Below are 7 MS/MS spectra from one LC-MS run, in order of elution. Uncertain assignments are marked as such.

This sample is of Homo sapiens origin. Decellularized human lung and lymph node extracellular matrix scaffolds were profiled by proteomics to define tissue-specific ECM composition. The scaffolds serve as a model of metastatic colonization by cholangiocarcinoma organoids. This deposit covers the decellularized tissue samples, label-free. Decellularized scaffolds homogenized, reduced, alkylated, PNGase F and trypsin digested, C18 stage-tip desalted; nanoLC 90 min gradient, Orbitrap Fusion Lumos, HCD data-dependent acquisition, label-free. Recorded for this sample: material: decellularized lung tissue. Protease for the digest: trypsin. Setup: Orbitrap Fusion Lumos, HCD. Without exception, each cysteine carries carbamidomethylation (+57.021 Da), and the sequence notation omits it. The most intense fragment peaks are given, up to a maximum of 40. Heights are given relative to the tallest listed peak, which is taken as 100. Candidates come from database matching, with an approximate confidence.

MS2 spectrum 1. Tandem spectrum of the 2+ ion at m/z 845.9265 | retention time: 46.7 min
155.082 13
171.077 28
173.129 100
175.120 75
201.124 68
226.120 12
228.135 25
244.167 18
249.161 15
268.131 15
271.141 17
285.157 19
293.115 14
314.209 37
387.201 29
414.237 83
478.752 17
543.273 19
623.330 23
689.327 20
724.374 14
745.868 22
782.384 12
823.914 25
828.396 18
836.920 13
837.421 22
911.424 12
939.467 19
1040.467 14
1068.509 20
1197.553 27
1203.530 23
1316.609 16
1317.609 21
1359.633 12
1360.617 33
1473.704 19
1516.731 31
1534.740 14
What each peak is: [(173.129, "a2"), (175.120, "y1"), (201.124, "b2"), (293.115, "int YE"), (314.209, "b3"), (387.201, "y3"), (478.752, "y8²⁺"), (543.273, "y9²⁺"), (623.330, "y5-NH3"), (689.327, "y11²⁺"), (724.374, "y6-NH3"), (745.868, "y12²⁺"), (836.920, "p-H2O²⁺"), (837.421, "p-NH3²⁺"), (939.467, "y8-NH3"), (1068.509, "y9-NH3"), (1197.553, "y10-NH3"), (1359.633, "y11-H2O"), (1360.617, "y11-NH3"), (1473.704, "y12-NH3"), (1516.731, "b13")]
Leading candidate: SIIYEETNTPRPDR, probability 90%
PTMs: none; Backbone bonds with an ion: 6 of 13; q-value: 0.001

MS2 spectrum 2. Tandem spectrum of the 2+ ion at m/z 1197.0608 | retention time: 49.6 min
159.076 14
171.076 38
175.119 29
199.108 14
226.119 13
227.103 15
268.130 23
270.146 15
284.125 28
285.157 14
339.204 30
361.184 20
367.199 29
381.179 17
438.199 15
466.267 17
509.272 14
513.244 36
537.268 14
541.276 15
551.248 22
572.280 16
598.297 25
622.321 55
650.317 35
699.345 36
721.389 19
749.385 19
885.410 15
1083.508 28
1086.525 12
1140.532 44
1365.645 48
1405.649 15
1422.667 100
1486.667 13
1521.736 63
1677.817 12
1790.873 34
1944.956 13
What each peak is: -
Leading candidate: unidentified

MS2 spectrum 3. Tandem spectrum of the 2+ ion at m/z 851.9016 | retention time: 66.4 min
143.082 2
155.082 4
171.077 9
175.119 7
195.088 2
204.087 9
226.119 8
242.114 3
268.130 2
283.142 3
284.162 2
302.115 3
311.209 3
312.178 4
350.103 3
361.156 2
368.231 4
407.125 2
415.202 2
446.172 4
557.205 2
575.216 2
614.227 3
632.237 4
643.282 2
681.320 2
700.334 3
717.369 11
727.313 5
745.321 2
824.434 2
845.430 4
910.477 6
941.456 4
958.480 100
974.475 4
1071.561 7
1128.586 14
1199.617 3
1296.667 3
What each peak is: -
Leading candidate: unidentified

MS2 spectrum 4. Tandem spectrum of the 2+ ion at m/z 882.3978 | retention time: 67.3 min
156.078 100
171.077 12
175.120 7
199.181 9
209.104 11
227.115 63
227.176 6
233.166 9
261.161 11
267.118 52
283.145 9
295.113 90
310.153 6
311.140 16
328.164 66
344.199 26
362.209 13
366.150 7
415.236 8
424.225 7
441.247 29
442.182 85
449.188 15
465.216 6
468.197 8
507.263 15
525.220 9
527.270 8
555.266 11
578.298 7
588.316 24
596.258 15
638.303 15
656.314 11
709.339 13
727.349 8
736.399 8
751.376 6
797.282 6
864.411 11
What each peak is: [(199.181, "a2"), (227.176, "b2"), (797.282, "y6")]
Leading candidate: IIVGPDDSAVDMDECK, probability 55%

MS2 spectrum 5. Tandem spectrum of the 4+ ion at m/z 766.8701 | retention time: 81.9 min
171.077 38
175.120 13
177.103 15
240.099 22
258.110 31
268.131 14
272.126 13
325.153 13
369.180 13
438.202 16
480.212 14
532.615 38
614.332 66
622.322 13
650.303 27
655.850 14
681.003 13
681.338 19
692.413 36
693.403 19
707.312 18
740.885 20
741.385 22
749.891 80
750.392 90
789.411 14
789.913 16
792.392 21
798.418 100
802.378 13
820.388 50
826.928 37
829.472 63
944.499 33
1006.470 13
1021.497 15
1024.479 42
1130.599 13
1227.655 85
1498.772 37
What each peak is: [(171.077, "int P[Oxidation]G"), (175.120, "y1"), (177.103, "a2"), (240.099, "int P[Oxidation]GS-H2O"), (258.110, "int P[Oxidation]GS"), (268.131, "int P[Oxidation]GP"), (272.126, "int P[Oxidation]GT"), (325.153, "int GPP[Oxidation]G"), (369.180, "int PP[Oxidation]GT"), (438.202, "int P[Oxidation]GPP[Oxidation]G"), (480.212, "int PP[Oxidation]GPD"), (532.615, "y15³⁺"), (614.332, "y11²⁺"), (655.850, "y12-H2O²⁺"), (681.003, "y20³⁺"), (681.338, "y20³⁺ iso1"), (692.413, "y6"), (740.885, "y14-H2O²⁺"), (741.385, "y14-H2O²⁺ iso1"), (749.891, "y14²⁺"), (750.392, "y14²⁺ iso1"), (789.411, "y15-H2O²⁺"), (789.913, "y15-H2O²⁺ iso1"), (798.418, "y15²⁺"), (826.928, "y16²⁺"), (829.472, "y7"), (944.499, "y8"), (1006.470, "b11-H2O"), (1024.479, "b11"), (1130.599, "y10"), (1227.655, "y11"), (1498.772, "y14")]
Leading candidate: GFP[Oxidation]GPP[Oxidation]GPDGLP[Oxidation]GSMGPP[Oxidation]GTPSVDHGFLVTR, probability 25%

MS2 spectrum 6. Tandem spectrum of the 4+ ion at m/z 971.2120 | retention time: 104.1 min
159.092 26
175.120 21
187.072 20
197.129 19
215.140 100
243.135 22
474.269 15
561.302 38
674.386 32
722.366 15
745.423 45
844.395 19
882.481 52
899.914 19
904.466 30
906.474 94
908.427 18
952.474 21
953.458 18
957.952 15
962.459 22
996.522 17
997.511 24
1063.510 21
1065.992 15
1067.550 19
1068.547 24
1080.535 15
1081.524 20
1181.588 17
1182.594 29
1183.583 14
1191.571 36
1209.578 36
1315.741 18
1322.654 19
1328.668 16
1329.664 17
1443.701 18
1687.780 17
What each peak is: [(175.120, "y1"), (187.072, "int GE"), (215.140, "a2"), (243.135, "b2"), (474.269, "y4"), (561.302, "y5"), (674.386, "y6"), (722.366, "y13²⁺"), (745.423, "y7"), (844.395, "y15²⁺"), (882.481, "y8"), (899.914, "y16-NH3²⁺"), (908.427, "y16²⁺"), (957.952, "y17²⁺"), (962.459, "b9-H2O"), (996.522, "y9"), (1063.510, "b10-H2O"), (1065.992, "y19²⁺"), (1067.550, "y10"), (1068.547, "y10 iso1"), (1081.524, "b10"), (1181.588, "a11"), (1182.594, "a11 iso1"), (1191.571, "b11-H2O"), (1209.578, "b11"), (1322.654, "b12"), (1328.668, "y12"), (1329.664, "y12 iso1"), (1443.701, "y13"), (1687.780, "y15")]
Leading candidate: EIGEATEHLTQLEADLTDVQDEN[Deamidated]FNANHALSGLER selected as M+1, probability 90%
PTMs: deamidation on N23; Backbone bonds with an ion: 18 of 34

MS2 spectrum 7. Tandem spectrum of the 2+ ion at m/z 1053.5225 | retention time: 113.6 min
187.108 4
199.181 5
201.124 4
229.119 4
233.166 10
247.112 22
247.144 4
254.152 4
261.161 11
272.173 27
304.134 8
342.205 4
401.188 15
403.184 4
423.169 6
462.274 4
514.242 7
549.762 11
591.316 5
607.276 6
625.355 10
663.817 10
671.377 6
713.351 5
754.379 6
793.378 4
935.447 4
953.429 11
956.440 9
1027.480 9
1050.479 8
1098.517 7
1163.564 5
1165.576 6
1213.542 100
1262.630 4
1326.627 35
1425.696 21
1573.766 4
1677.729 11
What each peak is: [(201.124, "int VE-CO"), (229.119, "int VE"), (233.166, "int FL-CO"), (247.144, "int VF"), (261.161, "int FL"), (342.205, "int LID"), (403.184, "y4-H2O"), (462.274, "int PPPAV"), (591.316, "int PPPAVE"), (754.379, "b7"), (956.440, "b9"), (1027.480, "b10"), (1098.517, "b11"), (1213.542, "b12"), (1326.627, "b13"), (1425.696, "b14")]
Leading candidate: YPPPAVESDAADIVFLIDSS, probability 90%
PTMs: none; Backbone bonds with an ion: 7 of 19; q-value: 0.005